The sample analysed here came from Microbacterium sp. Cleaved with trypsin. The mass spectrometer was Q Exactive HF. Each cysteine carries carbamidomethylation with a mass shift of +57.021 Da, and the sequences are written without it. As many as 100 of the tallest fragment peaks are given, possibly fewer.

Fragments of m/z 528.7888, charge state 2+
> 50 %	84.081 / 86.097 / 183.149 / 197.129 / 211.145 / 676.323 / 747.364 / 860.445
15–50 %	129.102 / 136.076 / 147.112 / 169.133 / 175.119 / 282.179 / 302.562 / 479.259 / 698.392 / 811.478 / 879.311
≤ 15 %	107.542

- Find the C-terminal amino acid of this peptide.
  Arginine [R].

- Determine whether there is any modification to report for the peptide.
  No.

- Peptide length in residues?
  Residue count: 10.

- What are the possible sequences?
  {"VPLASADEVR": "99%"}

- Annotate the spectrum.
  y_7+ 747.36
y_8+ 860.45
internal PL-CO 183.15
y_6+ 676.32
b_2+ 197.13
imm(L/I) 86.10
internal PL 211.15
a_2+ 169.13
internal PLA 282.18
y_1+ 175.12
y_9++ 479.26

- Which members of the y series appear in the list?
  y1, y6, y7, y8 and y9.